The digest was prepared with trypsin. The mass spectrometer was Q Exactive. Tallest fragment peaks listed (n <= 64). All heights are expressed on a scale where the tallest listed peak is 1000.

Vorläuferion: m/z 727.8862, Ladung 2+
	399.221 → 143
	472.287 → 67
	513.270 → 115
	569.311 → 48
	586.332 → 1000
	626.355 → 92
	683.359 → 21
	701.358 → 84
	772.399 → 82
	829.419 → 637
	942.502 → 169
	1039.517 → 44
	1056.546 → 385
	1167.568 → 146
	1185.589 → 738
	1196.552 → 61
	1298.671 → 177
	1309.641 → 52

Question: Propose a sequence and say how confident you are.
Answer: (cam)-VLENLGADPSNIR
Confidence: probable

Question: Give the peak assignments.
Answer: y5 (586.33); y6 (701.36); y7 (772.40); y8 (829.42); y9 (942.50); y10 (1056.55); y11 (1185.59); y12 (1298.67); b3 (399.22); b4 (513.27); b5 (626.36); b11 (1167.57); y5-17 (569.31); y10-17 (1039.52)

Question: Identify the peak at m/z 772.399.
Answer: At m/z 772.399 the ion is y7, which denotes the last 7 residues (ADPSNIR), charge 1+.